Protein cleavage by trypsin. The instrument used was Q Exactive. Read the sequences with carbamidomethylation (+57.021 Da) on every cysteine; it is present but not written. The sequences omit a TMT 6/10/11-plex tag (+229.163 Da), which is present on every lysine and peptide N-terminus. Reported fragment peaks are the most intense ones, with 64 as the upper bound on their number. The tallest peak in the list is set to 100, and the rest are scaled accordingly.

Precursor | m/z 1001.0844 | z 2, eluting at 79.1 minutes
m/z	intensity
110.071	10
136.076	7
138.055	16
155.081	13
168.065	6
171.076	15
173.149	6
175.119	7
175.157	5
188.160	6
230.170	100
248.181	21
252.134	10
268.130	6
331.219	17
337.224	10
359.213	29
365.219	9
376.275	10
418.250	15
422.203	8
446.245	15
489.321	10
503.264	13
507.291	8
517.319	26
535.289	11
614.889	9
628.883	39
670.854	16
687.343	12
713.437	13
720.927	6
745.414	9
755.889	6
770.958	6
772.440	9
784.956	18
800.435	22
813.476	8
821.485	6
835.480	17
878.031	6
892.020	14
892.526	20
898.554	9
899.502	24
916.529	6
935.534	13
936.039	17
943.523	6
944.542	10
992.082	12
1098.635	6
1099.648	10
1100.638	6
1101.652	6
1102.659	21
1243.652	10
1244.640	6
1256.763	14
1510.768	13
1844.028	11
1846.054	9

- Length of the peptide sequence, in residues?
  Length: 15 residues.

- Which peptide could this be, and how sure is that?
  1. ESGPSLVKPSQTLSL (confidence 0.99)

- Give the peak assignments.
  230.170 tag ion, 331.219 a1, 359.213 b1, 418.250 a2, 446.245 b2, 503.264 b3, 628.883 b8^2+, 720.927 b10^2+, 745.414 y7, 772.440 a6, 784.956 b11^2+, 800.435 b6, 813.476 y14-NH3^2+, 835.480 b12^2+, 892.020 b13^2+, 892.526 b13^2+ iso1, 899.502 b7, 935.534 b14^2+, 936.039 b14^2+ iso1, 992.082 parent-H2O^2+, 1102.659 y8, 1256.763 b8

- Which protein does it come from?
  Ig-like domain-containing protein (A5D7Q2), residues 25 to 39; it is shared, with other genes numbering 57.

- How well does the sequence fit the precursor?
  Calc. m/z 1001.0853, error -0.9 ppm.